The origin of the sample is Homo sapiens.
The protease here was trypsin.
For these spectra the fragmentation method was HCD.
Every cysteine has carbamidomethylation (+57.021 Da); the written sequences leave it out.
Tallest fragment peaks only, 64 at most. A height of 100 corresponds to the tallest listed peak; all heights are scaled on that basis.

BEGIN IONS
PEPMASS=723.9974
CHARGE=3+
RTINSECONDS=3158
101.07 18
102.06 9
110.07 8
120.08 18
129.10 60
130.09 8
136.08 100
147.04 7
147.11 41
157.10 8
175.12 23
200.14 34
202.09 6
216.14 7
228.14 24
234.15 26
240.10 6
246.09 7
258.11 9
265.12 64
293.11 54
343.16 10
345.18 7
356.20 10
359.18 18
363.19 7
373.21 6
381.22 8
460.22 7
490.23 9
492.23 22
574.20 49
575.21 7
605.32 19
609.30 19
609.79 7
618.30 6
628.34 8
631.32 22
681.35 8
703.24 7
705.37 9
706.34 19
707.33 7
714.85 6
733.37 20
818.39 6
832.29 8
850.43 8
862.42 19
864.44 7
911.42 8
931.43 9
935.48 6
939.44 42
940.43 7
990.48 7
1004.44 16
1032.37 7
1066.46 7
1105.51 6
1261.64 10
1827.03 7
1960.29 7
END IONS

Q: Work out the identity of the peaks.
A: {"y1": 147.11, "y2": 234.15, "y3": 363.19, "y4": 492.23, "y5": 605.32, "y6": 733.37, "y7": 862.42, "y8": 990.48, "y16²⁺": 939.44, "b2": 293.11, "b9": 1066.46, "y1-H2O": 129.10, "y1-NH3": 130.09, "y2-H2O": 216.14, "y3-H2O": 345.18, "a2": 265.12, "int(QE-H2O)": 240.10, "int(QE)": 258.11, "immonium Q": 101.07, "immonium E": 102.06, "immonium Y": 136.08}

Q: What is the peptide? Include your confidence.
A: YEVSKSENENQEQIEESK
Assignment confidence: very strong

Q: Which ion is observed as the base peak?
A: m/z 136.08 = immonium Y; the immonium ion of tyrosine.

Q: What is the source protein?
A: Protein disulfide-isomerase TMX3 (TMX3, Q96JJ7), residues 410 to 427.

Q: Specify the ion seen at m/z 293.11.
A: m/z 293.11 represents b2, namely the first 2 residues (YE), charge 1+.